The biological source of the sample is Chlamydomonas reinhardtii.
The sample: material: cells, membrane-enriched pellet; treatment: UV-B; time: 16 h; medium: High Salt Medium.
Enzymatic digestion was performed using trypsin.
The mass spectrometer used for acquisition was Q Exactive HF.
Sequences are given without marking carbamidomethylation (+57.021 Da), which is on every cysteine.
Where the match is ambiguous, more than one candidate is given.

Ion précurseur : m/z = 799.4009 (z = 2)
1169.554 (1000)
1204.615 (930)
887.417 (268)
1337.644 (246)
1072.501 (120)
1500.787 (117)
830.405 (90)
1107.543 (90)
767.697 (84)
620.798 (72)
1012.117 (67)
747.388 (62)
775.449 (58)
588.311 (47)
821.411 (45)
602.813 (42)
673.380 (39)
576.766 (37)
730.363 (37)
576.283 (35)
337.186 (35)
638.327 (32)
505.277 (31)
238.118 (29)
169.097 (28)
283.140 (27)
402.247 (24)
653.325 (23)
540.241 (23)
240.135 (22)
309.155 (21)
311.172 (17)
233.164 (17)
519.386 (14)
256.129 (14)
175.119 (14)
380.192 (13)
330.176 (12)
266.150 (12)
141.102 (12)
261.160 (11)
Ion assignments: 175.12 [y_1 +R]; 402.25 [y_3 +VQ]; 830.41 [y_7]; 887.42 [y_8 +G]; 1072.50 [y_10 +GQ]; 1169.55 [y_11 +P]; 620.80 [y_12^2 +A]; 1337.64 [y_13 +P]; 261.16 [b_2 +FL]; 576.77 [y_11-NH3^2]; 233.16 [a_2]; 141.10 [int. PA-CO]; 169.10 [int. PA]; 266.15 [int. PAP]; 283.14 [int. PGQ]
Match: FLPAPGQGPSEDVQR
Reliability: 99%
Formula: C70H108N20O23 | Theoretical neutral mass: 1596.7896 Da | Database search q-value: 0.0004 | From protein: Saccharopine dehydrogenase NADP binding domain-containing protein (CHLRE_06g277100v5, A0A2K3DNQ6) | Species: Chlamydomonas reinhardtii